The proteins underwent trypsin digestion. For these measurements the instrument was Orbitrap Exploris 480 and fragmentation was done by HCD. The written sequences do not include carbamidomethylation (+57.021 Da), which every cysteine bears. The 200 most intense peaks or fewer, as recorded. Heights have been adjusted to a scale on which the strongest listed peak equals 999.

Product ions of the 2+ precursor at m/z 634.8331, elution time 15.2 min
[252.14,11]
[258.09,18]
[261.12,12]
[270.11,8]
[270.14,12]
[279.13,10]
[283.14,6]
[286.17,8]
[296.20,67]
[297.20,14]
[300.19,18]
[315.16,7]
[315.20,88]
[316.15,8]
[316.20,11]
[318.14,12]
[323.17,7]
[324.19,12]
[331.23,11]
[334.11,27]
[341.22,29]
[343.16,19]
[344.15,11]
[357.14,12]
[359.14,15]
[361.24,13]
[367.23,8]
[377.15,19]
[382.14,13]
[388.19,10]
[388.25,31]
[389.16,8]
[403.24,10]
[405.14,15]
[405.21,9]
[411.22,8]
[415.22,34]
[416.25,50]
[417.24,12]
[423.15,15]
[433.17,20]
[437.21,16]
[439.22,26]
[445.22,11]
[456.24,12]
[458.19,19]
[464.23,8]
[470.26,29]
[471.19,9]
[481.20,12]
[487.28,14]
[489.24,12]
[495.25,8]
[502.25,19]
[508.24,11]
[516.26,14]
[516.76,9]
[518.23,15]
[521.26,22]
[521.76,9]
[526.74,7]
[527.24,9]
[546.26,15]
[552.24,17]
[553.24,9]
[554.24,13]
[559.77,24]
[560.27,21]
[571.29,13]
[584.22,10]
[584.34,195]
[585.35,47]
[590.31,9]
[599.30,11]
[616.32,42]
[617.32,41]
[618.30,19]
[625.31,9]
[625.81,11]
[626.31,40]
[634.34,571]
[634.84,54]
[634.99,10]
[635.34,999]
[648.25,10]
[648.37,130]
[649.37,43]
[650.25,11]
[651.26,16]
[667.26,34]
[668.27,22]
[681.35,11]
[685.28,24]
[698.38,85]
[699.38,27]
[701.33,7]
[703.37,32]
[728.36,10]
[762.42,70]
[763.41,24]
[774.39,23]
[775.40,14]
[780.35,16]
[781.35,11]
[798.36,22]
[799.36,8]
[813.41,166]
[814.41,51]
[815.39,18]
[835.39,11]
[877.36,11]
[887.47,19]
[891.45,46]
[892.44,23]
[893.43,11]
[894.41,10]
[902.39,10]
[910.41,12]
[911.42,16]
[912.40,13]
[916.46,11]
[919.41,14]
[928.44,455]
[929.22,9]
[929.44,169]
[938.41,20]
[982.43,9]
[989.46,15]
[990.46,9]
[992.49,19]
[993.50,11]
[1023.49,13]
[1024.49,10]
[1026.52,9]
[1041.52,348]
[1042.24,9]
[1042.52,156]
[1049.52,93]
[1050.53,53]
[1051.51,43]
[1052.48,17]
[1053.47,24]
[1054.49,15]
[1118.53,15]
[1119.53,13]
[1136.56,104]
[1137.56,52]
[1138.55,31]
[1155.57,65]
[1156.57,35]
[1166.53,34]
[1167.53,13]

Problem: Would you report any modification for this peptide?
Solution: No, there is none to report.

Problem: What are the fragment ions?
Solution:
| m/z | ion |
|---|---|
| 928.44 | y9 |
| 1041.52 | y10 |
| 584.34 | y6 |
| 929.44 | y9 iso1 |
| 813.41 | y8 |
| 1042.52 | y10 iso1 |
| 315.20 | y3 |
| 698.38 | y7 |
| 1155.57 | y11 |
| 814.41 | y8 iso1 |
| 416.25 | y4 |
| 585.35 | y6 iso1 |
| 626.31 | precursor-NH3^2 |
| 1156.57 | y11 iso1 |
| 470.26 | y5-NH3 |
| 341.22 | b3 |
| 699.38 | y7 iso1 |
| 439.22 | b4-NH3 |
| 521.26 | y10^2 |
| 343.16 | internal-NID |
| 458.19 | internal-NIDD |
| 487.28 | y5 |
| 554.24 | b5-NH3 |
| 324.19 | b3-NH3 |
| 270.14 | internal-PAT |
| 456.24 | b4 |
| 681.35 | y7-NH3 |
| 252.14 | internal-PAT-H2O |
| 344.15 | internal-IDD |
| 835.39 | b8-H2O |
| 316.20 | y3 iso1 |
| 521.76 | y10^2 iso1 |
| 283.14 | internal-NPA |

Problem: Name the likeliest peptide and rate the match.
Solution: LNIDDNPATAPK [highly likely, 90%]